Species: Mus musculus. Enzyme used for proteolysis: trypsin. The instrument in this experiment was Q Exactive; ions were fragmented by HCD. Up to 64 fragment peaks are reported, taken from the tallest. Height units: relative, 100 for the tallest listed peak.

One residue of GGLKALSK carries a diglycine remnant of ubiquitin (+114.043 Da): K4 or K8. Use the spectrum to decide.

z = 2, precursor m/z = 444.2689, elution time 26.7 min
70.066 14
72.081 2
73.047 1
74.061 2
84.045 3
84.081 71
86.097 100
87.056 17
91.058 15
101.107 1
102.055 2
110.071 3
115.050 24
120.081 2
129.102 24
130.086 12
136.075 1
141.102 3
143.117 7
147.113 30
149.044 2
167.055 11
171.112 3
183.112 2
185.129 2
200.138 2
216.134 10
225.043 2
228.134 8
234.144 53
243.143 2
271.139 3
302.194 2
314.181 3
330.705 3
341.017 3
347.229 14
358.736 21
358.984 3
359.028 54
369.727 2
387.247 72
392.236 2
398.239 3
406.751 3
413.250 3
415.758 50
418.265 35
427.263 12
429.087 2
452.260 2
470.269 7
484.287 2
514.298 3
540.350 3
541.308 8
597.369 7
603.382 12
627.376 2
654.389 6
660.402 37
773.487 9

The peptide is GGLK[GG]ALSK; the site is K4. Agreement with y1+ at 147.113, y2+ at 234.144 and y4+ at 418.265 is found for K4 but not for K8.

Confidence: 99%
Peak annotations:
y1+ 147.113
y2+ 234.144
y3+ 347.229
y4+ 418.265
y5+ 660.402
y5++ 330.705
y6+ 773.487
y6++ 387.247
y7++ 415.758
b2+ 115.050
b3+ 228.134
b4+ 470.269
b5+ 541.308
b6+ 654.389
y1-H2O+ 129.102
y1-NH3+ 130.086
y2-H2O+ 216.134
y7-H2O++ 406.751
b4-H2O+ 452.260
a2+ 87.056
a3+ 200.138
int GL-CO 143.117
int GL 171.112
int AL 185.129
int K[GG]A 314.181
int GLK[GG] 413.250
int LK[GG]A 427.263
int GLK[GG]A 484.287
int K[GG]ALS 514.298
int LK[GG]AL 540.350
K-NH3 immonium 84.081
L/I immonium 86.097
K immonium 101.107